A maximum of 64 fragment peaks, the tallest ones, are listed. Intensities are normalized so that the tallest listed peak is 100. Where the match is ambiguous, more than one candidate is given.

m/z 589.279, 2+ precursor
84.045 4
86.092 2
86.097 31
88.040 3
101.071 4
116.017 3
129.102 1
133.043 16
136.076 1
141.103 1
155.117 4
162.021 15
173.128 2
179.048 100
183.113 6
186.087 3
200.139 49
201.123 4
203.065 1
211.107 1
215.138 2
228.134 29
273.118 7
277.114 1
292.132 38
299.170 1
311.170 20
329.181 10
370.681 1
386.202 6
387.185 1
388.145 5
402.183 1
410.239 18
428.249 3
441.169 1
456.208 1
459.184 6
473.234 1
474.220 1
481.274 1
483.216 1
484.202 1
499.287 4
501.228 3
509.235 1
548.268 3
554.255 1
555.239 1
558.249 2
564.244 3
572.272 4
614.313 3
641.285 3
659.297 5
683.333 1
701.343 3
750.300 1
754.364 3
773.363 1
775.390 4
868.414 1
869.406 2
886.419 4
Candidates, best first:
- NITVADSGQLC(cam) (high, 99%)
Mods: carbamidomethylation on C11
Explained intensity: 84%
Bonds covered: 8 of 10
From protein: Peptidyl-prolyl cis-trans isomerase (NEZAVI_LOCUS15172, A0A9P0HTM8)
Location: 197-207
Residues whose order the peaks leave open: N1-I2, G8-Q9
Peak identities: y1 at 179.048 | a2 at 200.139 | y2 at 292.132 | L/I immonium at 86.097 | b2 at 228.134 | b3-H2O at 311.170 | b4-H2O at 410.239 | C(cam) immonium at 133.043 | b3 at 329.181 | internal SGQ at 273.118 | internal TV-H2O at 183.113 | internal SGQL at 386.202 | internal DSGQ at 388.145 | b5 at 499.287 | b9 at 886.419 | internal TV at 201.123 | Q immonium at 101.071 | Q-NH3 immonium at 84.045 | internal GQ at 186.087 | b7 at 701.343 | b4 at 428.249 | y5 at 564.244 | D immonium at 88.040 | b6 at 614.313 | internal TV-CO at 173.128 | internal IT at 215.138 | internal TVAD at 387.185 | b7-H2O at 683.333 | b2-NH3 at 211.107 | internal DS at 203.065 | y7 at 750.300 | b9-H2O at 868.414 | internal GQL at 299.170 | b5-H2O at 481.274

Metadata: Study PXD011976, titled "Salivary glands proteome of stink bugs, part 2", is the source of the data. The sample comes from Nezara viridula. Sample conditions: material: salivary glands; sex and stage: mature female; extract: soluble protein extract, trypsin digest. Protease for the digest: trypsin. Instrument | Q Exactive Plus.